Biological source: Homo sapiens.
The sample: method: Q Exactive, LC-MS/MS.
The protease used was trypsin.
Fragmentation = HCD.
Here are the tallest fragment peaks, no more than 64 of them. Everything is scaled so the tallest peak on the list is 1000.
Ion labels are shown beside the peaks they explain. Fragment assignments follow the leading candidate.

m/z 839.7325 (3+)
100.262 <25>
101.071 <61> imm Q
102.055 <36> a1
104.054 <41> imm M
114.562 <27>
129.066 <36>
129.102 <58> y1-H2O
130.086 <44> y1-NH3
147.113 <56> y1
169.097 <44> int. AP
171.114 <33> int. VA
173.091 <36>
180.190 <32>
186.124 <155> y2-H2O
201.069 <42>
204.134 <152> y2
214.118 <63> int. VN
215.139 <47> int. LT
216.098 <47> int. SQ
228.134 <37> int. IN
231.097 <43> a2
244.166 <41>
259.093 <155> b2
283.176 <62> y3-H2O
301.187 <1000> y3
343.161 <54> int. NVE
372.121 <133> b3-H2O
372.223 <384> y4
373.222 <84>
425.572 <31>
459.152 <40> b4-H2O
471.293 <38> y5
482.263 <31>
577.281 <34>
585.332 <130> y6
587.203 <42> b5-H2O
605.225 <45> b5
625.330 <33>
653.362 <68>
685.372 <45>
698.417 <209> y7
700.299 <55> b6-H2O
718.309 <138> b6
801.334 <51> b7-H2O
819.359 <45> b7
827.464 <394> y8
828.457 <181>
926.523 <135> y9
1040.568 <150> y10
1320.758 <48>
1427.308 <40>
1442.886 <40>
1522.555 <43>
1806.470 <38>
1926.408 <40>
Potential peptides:
1) EEMSQLTGQN(deam)SGDVNVEINVAPGK, 40%
2) EEMSQLTGQNSGDVNVEINVAPGK selected as M+1, 35%
3) EEMSQLTGQ(deam)NSGDVNVEINVAPGK, 15%
Source protein: Keratin, type I cytoskeletal 9 (KRT9, P35527)
Measured neutral mass: 2516.176 Da